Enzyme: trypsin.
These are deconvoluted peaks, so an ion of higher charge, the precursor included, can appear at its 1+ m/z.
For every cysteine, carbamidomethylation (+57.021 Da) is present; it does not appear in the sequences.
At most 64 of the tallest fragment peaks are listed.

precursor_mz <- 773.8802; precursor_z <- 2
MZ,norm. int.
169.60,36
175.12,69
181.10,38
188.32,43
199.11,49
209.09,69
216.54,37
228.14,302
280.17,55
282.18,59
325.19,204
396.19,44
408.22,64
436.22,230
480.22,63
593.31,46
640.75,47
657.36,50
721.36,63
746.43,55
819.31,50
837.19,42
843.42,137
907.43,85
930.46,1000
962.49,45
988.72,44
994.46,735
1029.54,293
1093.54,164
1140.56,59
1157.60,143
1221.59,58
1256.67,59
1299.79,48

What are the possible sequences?
EPVQVSADQLASM(ox)R - near certain

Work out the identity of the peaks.
ion	m/z
y9-CH4SO	930.46
y9	994.46
b4-H2O	436.22
PVQ internal	325.19
y10	1093.54
y8	907.43
y1	175.12
b2-H2O	209.09
y6	721.36
y4	480.22
y11	1221.59
y6-CH4SO	657.36
a2	199.11
y5	593.31

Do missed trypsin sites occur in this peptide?
No missed sites.

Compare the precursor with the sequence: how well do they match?
Theoretical m/z 773.8801; mass error +0.1 ppm.